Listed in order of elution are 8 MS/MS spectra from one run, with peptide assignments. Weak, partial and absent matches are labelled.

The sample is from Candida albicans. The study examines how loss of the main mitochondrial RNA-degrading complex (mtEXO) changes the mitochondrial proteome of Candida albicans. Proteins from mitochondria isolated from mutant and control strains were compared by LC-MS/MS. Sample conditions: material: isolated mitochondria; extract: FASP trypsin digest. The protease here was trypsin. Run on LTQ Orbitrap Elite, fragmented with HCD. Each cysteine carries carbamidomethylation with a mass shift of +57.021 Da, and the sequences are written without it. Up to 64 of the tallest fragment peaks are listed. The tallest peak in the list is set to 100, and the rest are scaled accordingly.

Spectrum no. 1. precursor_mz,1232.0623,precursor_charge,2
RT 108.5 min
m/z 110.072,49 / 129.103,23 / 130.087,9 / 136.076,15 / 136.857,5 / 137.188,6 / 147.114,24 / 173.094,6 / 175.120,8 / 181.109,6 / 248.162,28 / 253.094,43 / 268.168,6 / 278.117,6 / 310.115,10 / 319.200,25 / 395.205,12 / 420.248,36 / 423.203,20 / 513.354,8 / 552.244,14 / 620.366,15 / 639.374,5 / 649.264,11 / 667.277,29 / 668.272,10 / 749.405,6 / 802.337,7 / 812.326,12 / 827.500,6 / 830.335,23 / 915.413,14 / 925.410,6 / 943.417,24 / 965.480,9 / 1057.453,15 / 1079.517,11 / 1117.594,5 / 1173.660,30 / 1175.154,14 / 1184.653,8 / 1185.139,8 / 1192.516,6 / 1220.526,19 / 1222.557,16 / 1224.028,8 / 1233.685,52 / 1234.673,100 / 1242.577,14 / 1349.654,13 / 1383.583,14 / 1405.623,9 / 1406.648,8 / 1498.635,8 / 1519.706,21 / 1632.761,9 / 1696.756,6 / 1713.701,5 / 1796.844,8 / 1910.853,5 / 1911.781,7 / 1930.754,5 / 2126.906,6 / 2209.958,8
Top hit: HDGLEDYINYYNSEESITATK as its M+1 isotope, very high
Mods: none; Intensity explained: 62%; Taxon: Candida albicans; Precursor neutral mass: 2462.110 Da (M+1 peak); Residues whose order the peaks leave open: H1-D2, S13-E14, S16-I17
Interpreted peaks: 110.072 imm H, 253.094 b2, 420.248 y4, 667.277 b6, 248.162 y2, 319.200 y3, 147.114 y1, 943.417 b8, 830.335 b7, 129.103 y1-H2O, 1519.706 y13, 423.203 b4, 1220.526 b10, 1222.557 p-H2O^2, 1057.453 b9, 136.076 imm Y, 620.366 y6, 552.244 b5, 1242.577 y11, 1383.583 b11, 395.205 a4, 812.326 b7-H2O, 649.264 b6-H2O, 1079.517 y10, 310.115 b3, 965.480 y9, 130.087 y1-NH3, 1405.623 y12, 1632.761 y14, 802.337 a7, 1911.781 b16-H2O, 2126.906 b18-NH3, 749.405 y7, 925.410 b8-H2O, 173.094 int TA, 1910.853 y16, 1713.701 b14

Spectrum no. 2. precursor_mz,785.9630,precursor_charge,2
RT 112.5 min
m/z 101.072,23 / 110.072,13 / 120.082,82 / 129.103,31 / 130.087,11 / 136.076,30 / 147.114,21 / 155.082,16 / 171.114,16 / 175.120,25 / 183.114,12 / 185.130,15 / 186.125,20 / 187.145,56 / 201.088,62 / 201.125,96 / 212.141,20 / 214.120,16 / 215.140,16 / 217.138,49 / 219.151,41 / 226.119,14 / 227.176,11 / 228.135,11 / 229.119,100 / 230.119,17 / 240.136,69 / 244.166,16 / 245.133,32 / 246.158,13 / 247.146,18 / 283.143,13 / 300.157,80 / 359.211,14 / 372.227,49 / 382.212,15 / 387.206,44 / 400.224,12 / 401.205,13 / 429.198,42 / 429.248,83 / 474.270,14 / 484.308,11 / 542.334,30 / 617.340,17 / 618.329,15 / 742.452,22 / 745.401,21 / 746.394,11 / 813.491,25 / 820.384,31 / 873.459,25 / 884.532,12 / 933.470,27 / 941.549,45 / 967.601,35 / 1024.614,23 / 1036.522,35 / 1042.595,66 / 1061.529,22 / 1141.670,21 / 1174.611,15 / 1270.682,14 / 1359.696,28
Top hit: FVTGPTPGILLGVGNK as its M+1 isotope, moderate
Precursor neutral mass: 1569.911 Da (M+1 peak)
Interpreted peaks: 120.082 imm F, 387.206 b4-H2O, 219.151 a2, 967.601 y10, 129.103 y1-H2O, 147.114 y1, 247.146 b2, 474.270 y5, 400.224 y4-NH3, 484.308 y10^2, 130.087 y1-NH3

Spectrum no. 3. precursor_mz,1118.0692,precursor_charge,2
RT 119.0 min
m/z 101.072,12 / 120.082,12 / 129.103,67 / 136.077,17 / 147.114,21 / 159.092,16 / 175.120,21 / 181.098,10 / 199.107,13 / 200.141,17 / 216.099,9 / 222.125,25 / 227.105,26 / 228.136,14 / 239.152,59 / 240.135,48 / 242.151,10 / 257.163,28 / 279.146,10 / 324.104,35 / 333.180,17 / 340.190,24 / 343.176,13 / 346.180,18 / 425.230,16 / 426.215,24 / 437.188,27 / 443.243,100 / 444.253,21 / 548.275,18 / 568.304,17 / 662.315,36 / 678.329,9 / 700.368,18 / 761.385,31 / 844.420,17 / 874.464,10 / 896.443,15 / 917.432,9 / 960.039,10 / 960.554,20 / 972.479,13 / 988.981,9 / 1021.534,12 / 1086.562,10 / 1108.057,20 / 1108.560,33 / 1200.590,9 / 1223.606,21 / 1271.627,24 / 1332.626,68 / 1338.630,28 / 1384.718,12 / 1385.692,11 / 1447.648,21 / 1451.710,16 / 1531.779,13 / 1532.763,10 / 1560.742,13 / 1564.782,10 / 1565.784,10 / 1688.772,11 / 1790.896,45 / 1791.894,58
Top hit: QKWPELLDSDFIVNSQGEK as its M+2 isotope, very high
Mods: none; Intensity explained: 61%; Taxon: Candida albicans; Precursor neutral mass: 2234.124 Da (M+2 peak); Residues whose order the peaks leave open: Q1-K2, P4-E5, S9-D10, S15-Q16, G17-E18
Interpreted peaks: 443.243 b3, 129.103 y1-H2O, 239.152 b2-H2O, 1791.894 y16 M+1, 240.135 b2-NH3, 1790.896 y16, 662.315 y6, 1108.560 p-NH3^2, 761.385 y7, 257.163 b2, 1338.630 y12, 227.105 int PE, 426.215 b3-NH3, 340.190 int PEL, 147.114 y1, 1223.606 y11, 1108.057 p-H2O^2, 548.275 y5, 333.180 y3, 568.304 int PELLD, 1451.710 y13, 425.230 b3-H2O, 159.092 imm W, 199.107 int PE-CO, 1021.534 y9, 120.082 imm F, 101.072 a1, 1565.784 y14 M+1, 874.464 y8, 1564.782 y14, 988.981 y17^2, 216.099 int SQ

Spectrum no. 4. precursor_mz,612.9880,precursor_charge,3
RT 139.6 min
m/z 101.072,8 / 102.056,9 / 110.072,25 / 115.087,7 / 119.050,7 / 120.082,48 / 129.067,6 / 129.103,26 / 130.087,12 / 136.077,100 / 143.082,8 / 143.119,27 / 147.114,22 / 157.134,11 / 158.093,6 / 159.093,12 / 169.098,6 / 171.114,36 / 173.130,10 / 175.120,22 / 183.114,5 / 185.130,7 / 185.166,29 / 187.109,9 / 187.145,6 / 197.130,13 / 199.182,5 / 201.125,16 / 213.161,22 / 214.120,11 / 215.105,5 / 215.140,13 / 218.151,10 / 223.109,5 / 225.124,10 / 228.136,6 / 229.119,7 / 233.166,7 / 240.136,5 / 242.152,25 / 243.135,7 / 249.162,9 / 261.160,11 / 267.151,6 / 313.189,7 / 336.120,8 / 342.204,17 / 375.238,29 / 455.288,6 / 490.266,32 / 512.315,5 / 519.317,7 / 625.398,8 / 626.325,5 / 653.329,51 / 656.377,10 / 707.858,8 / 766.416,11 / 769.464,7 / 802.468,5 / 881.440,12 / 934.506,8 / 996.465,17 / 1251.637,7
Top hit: LVELQGTVDDLYDSLR as its M+1 isotope, very high
Mods: none; Intensity explained: 40%; Taxon: Candida albicans; Precursor neutral mass: 1835.942 Da (M+1 peak); Residues whose order the peaks leave open: L1-V2, Q5-V8, S14-L15
Interpreted peaks: 136.077 imm Y, 653.329 y5, 490.266 y4, 375.238 y3, 185.166 a2, 213.161 b2, 175.120 y1, 342.204 b3, 996.465 y8, 881.440 y7, 766.416 y6, 102.056 imm E, 101.072 imm Q, 158.093 y1-NH3, 455.288 b4

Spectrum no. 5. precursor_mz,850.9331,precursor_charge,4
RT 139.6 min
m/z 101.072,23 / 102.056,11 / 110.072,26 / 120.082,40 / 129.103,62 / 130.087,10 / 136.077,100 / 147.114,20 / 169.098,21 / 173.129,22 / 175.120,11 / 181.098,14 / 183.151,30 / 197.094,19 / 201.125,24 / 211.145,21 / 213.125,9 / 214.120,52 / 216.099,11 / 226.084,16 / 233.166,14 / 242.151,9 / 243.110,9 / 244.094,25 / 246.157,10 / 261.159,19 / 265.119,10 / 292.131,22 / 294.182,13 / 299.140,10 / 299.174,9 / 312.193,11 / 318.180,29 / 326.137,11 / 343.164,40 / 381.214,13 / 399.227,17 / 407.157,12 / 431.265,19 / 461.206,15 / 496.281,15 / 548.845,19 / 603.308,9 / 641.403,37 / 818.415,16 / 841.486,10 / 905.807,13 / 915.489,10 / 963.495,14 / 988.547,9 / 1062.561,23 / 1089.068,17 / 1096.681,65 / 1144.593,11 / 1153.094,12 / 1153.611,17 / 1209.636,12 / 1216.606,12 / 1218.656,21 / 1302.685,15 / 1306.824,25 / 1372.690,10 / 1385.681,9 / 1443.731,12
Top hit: VNEYYQNALQSDLLLHLYEHDAEPIIGNK as its M+1 isotope, moderate or VNEYYQN[Deamidated]ALQSDLLLHLYEHDAEPIIGNK, very low
Taxon: Candida albicans; Precursor neutral mass: 3399.703 Da (M+1 peak)
Interpreted peaks under the best match: 136.077 imm Y, 129.103 y1-H2O, 214.120 b2, 343.164 b3, 641.403 y6, 318.180 y3, 110.072 imm H, 101.072 imm Q, 147.114 y1, 261.159 y2, 431.265 y4, 197.094 b2-NH3, 1089.068 y19^2, 818.415 y14^2, 407.157 int NEY, 1209.636 y21^2, 1153.094 y20^2, 102.056 imm E, 326.137 b3-NH3, 1144.593 y20-NH3^2, 130.087 y1-NH3, 841.486 y8, 299.174 int NAL, 1385.681 y12

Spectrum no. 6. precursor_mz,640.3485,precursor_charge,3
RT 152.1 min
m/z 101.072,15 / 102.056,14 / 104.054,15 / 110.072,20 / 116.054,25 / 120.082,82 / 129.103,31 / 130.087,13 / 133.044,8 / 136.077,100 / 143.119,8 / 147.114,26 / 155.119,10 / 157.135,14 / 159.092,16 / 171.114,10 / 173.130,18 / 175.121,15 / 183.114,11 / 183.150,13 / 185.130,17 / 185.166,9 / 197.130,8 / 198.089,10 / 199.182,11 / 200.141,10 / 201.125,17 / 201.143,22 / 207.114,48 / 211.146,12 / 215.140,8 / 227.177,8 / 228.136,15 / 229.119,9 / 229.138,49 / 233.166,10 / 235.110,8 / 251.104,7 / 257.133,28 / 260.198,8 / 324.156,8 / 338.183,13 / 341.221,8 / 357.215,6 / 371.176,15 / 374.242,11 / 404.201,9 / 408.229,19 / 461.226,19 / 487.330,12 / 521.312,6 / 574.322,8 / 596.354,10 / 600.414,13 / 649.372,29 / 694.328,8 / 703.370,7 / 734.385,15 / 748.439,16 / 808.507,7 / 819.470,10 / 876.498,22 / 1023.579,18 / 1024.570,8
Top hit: SFPLCPPEYNLLINLK as its M+1 isotope, high
Mods: only the fixed ones; Intensity explained: 39%; Taxon: Candida albicans; Precursor neutral mass: 1918.024 Da (M+1 peak); Residues whose order the peaks leave open: S1-F2, P3-L11
Interpreted peaks: 136.077 imm Y, 120.082 imm F, 207.114 a2, 129.103 y1-H2O, 147.114 y1, 371.176 int PLC, 102.056 imm E, 130.087 y1-NH3, 600.414 y5, 487.330 y4, 374.242 y3, 341.221 int NLL, 133.044 imm C(cam), 324.156 int PPE, 694.328 int PLCPPE, 260.198 y2, 235.110 b2, 357.215 y3-NH3

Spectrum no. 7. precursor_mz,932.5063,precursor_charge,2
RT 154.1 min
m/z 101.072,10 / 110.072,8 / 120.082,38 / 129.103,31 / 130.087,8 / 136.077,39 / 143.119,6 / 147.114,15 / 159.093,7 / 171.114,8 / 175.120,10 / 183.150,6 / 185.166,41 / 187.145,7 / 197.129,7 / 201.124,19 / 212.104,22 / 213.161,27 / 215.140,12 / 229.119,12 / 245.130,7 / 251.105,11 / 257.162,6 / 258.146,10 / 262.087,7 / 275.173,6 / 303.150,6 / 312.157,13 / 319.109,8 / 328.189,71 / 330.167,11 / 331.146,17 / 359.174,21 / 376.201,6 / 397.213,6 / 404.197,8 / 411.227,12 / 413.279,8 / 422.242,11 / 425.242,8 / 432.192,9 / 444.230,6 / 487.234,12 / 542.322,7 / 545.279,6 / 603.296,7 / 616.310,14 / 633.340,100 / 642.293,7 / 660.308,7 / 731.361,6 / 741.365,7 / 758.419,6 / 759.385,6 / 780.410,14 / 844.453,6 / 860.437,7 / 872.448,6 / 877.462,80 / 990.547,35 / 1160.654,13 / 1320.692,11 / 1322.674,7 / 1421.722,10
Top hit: LVDLTCGILPFPNFQK as its M+2 isotope, very high
Mods: only the fixed ones; Intensity explained: 81%; Taxon: Candida albicans; Precursor neutral mass: 1862.998 Da (M+2 peak); Residues whose order the peaks leave open: L1-V2, G7-I8, P12-N13
Interpreted peaks: 633.340 y5, 877.462 y7, 328.189 b3, 185.166 a2, 120.082 imm F, 990.547 y8, 129.103 y1-H2O, 213.161 b2, 212.104 int PN, 359.174 int FPN, 201.124 int DL-CO, 331.146 int CGI, 147.114 y1, 616.310 y5-NH3, 780.410 y6, 1160.654 y10, 312.157 int DLT-H2O, 229.119 int DL, 487.234 int PNFQ, 215.140 int LT, 422.242 y3, 330.167 int DLT, 1320.692 y11, 1421.722 y12, 258.146 y2-NH3, 101.072 imm Q, 432.192 int LTCG, 130.087 y1-NH3, 319.109 int TCG, 171.114 int GI, 187.145 int LT-CO, 245.130 int PF, 197.129 int LT-H2O, 860.437 y7-NH3, 262.087 int TC, 542.322 b5, 603.296 int PFPNF, 741.365 b7-H2O, 275.173 y2, 444.230 int CGIL, 143.119 int GI-CO, 257.162 y2-H2O, 731.361 int PFPNFQ

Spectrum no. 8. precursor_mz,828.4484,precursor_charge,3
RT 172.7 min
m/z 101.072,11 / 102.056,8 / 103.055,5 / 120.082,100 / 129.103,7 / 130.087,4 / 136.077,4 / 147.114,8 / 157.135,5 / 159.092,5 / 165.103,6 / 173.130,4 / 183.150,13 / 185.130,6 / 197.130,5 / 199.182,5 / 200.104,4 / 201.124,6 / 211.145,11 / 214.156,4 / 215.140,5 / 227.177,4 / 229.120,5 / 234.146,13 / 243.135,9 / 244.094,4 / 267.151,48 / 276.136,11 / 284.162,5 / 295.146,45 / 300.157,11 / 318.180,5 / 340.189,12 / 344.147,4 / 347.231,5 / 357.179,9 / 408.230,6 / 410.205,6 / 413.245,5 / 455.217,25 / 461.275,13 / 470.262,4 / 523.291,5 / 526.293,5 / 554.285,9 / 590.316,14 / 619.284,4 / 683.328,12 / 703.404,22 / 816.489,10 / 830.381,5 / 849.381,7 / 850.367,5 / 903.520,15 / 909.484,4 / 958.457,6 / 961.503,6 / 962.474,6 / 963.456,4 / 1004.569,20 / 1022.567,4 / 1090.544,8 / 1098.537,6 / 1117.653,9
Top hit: FFLPLEDVEFQLTSILENLSK as its M+1 isotope, very high
Mods: none; Intensity explained: 80%; Taxon: Candida albicans; Precursor neutral mass: 2482.323 Da (M+1 peak); Residues whose order the peaks leave open: P4-V8, F10-Q11
Interpreted peaks: 120.082 imm F, 267.151 a2, 295.146 b2, 455.217 int PLED, 703.404 y6, 1004.569 y9, 903.520 y8, 590.316 y5, 234.146 y2, 183.150 int LP-CO, 461.275 y4, 340.189 int PLE, 683.328 int PLEDVE, 101.072 imm Q, 276.136 int FQ, 211.145 int LP, 816.489 y7, 1117.653 y10, 357.179 int LEN, 554.285 int PLEDV, 243.135 int LE, 1090.544 b9, 102.056 imm E, 147.114 y1, 129.103 y1-H2O, 201.124 int SI, 408.230 b3, 961.503 b8, 215.140 int LT, 347.231 y3, 197.130 int LT-H2O, 229.120 int VE, 199.182 int IL-CO, 173.130 int SI-CO, 227.177 int IL, 344.147 int EDV, 244.094 int EN, 130.087 y1-NH3, 470.262 int ILEN